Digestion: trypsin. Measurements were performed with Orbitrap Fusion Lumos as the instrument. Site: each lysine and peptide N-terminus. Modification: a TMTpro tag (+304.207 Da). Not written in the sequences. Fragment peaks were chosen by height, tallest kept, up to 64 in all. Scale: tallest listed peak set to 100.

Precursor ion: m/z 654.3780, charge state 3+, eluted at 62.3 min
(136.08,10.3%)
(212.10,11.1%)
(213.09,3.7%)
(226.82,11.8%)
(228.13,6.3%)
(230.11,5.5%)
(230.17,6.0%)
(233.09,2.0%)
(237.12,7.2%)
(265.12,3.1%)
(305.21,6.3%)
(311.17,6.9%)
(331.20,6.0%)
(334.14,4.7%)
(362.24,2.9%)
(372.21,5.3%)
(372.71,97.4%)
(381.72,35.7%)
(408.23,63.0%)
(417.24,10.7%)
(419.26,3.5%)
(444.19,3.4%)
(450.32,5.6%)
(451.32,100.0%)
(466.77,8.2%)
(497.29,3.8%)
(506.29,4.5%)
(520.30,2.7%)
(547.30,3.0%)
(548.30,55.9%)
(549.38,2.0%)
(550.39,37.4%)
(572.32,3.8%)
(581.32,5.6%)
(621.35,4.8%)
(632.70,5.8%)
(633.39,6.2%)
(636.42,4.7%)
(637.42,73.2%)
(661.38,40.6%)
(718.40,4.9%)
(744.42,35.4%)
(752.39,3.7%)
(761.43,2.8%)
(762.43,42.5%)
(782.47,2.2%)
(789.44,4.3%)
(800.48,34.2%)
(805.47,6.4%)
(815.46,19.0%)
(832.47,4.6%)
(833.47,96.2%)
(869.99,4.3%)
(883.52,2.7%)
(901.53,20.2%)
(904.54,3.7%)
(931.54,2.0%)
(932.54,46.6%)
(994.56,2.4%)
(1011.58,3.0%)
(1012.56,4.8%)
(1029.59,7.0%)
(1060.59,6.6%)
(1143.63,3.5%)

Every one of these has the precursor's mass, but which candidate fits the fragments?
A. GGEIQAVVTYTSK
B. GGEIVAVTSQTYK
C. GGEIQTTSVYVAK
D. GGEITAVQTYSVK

D; GGEITAVQTYSVK.

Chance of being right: 99%
Ions assigned: 136.08 immonium Y, 212.10 internal QT-H2O, 228.13 internal VQ, 230.11 internal QT, 237.12 internal TY-CO, 265.12 internal TY, 305.21 cleaved tag, 362.24 b1, 419.26 b2, 451.32 y1, 506.29 y6-H2O²⁺, 520.30 a3, 548.30 b3, 550.39 y2, 633.39 a4, 637.42 y3, 661.38 b4, 744.42 b5-H2O, 762.43 b5, 782.47 y4-H2O, 800.48 y4, 805.47 a6, 815.46 b6-H2O, 833.47 b6, 883.52 y5-H2O, 901.53 y5, 904.54 a7, 932.54 b7, 1011.58 y6-H2O, 1012.56 y6-NH3, 1029.59 y6, 1060.59 b8, 1143.63 b9-H2O